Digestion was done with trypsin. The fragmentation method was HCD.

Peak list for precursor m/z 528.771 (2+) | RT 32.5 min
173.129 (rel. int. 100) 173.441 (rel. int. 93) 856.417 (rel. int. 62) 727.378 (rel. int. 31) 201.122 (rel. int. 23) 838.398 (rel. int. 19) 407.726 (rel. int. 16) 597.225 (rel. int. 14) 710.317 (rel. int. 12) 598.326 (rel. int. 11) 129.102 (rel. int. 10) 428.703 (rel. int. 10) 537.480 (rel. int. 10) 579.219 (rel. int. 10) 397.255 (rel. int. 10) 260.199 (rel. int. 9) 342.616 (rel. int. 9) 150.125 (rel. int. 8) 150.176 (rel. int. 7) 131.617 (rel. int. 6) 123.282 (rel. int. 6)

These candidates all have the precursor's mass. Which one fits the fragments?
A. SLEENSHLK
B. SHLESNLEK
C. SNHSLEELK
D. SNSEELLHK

Choose A, SLEENSHLK. Totals of matched b and y ions: 6 for A, 0 for B, 1 for C and 1 for D.

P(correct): 99%
Labelled peaks: y1-H2O 129.102 | a2 173.129 | b2 201.122 | y2 260.199 | y3 397.255 | y5 598.326 | y6 727.378 | y7-H2O 838.398 | y7 856.417